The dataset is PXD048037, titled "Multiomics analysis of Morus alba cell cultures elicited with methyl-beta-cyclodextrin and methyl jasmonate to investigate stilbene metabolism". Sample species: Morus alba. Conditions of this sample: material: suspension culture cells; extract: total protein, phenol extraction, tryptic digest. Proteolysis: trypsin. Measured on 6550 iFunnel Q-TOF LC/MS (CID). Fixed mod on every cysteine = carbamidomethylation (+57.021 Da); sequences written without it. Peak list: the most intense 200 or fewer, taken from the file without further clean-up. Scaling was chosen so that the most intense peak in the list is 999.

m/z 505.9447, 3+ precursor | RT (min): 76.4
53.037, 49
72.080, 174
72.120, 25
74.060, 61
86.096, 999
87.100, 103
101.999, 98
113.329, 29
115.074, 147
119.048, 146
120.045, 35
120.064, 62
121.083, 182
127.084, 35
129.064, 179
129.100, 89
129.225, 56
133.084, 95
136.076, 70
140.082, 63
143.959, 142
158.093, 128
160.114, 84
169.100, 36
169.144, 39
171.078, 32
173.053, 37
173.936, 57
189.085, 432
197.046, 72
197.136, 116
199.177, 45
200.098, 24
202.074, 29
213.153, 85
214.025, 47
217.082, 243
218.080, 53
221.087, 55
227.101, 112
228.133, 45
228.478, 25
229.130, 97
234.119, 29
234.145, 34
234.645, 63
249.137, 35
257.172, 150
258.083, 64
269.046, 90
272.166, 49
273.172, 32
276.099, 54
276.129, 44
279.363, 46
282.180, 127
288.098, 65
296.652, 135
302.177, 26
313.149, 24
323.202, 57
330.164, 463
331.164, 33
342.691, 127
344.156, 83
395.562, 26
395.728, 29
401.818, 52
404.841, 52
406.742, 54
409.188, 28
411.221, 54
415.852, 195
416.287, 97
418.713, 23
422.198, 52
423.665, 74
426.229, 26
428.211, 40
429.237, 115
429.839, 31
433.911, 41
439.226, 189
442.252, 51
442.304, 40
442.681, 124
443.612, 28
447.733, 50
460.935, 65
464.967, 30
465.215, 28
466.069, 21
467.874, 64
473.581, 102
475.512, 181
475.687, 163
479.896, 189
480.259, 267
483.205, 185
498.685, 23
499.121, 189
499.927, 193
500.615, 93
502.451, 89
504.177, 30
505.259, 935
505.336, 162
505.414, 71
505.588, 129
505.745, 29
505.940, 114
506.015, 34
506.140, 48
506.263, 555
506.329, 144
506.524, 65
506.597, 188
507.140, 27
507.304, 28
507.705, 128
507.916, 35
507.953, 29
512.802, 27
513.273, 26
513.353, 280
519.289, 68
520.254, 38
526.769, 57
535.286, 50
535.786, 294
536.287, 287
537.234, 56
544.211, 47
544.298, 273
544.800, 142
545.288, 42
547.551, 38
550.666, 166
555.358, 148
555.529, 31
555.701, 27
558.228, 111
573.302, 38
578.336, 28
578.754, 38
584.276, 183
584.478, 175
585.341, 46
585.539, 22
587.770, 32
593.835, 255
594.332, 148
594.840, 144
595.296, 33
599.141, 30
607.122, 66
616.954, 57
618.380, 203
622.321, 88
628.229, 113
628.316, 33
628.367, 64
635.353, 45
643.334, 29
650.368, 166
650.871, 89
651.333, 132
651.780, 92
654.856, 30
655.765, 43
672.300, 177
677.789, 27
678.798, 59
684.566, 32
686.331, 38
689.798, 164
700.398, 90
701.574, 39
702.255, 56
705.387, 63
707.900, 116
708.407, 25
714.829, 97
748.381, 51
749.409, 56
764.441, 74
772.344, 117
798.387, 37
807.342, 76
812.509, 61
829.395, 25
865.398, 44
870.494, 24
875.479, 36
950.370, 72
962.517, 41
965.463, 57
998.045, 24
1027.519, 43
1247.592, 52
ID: TDLVQM(+15.99)LADLKPR
ID confidence: high, 95%
Chemical formula: C65H114N18O21S | Calculated monoisotopic mass: 1514.8127 Da | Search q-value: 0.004 | Protein: non-reducing end alpha-L-arabinofuranosidase (L484_027934, W9SI03) | Protein positions: 246-258 | Precursor neutral mass: 1514.812 Da
Marked peaks: 513.353 (y4), 628.367 (y5 +D), 812.509 (y7 +LA), 544.298 (y9 2+ +QM(+15.99)), 593.835 (y10 2+ +V), 650.368 (y11 2+ +L), 707.900 (y12 2+ +D), 217.082 (b2 +TD), 330.164 (b3 +L), 429.237 (b4 +V), 158.093 (y1-NH3), 535.286 (y9-H2O 2+), 535.786 (y9-NH3 2+), 618.380 (y11-CH4SO 2+), 411.221 (b4-H2O), 686.331 (b6-H2O), 74.060 (a1), 189.085 (a2), 72.080 (imm(V)), 86.096 (imm(L/I)), 87.100 (imm(L/I) 13C), 331.164 (b3 13C), 536.287 (y9-NH3 2+ 13C), 544.800 (y9 2+ 13C), 594.332 (y10 2+ 13C), 650.871 (y11 2+ 13C), 708.407 (y12 2+ 13C)